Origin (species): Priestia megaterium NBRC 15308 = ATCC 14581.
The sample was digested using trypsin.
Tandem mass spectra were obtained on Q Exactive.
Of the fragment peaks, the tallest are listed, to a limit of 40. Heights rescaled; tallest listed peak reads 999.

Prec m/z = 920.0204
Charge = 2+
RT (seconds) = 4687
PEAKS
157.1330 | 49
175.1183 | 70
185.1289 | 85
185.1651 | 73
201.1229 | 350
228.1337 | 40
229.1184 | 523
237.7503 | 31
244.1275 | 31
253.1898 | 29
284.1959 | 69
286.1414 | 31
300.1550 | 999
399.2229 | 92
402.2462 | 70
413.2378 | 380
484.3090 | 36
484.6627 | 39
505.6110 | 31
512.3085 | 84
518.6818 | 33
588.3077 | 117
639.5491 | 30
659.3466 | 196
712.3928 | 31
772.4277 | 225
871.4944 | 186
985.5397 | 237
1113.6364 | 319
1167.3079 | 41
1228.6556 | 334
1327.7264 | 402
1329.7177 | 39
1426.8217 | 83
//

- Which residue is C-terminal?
  Arginine, i.e. R.

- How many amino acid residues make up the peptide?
  It has 17 residues.

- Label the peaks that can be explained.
  y1 +R 175.1183, y3 +VQ 402.2462, y5 +GE 588.3077, y6 +A 659.3466, y7 +L 772.4277, y8 +V 871.4944, y9 +N 985.5397, y10 +K 1113.6364, y11 +D 1228.6556, y12 +V 1327.7264, b2 +DI 229.1184, b3 +A 300.1550, b4 +L 413.2378, b5 +V 512.3085, a2 201.1229, a5 484.3090, internal IA-CO 157.1330, internal IA 185.1289, internal VQ 228.1337, internal DK 244.1275, internal ALV 284.1959, internal GEV 286.1414

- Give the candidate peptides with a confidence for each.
  DIALVVDKNVLAGEVQR, probability 99%

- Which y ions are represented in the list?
  y1, y3, y5, y6, y7, y8, y9, y10, y11 and y12.

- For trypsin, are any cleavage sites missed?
  Total missed: 1 (after K8).

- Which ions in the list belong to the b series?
  b2, b3, b4 and b5.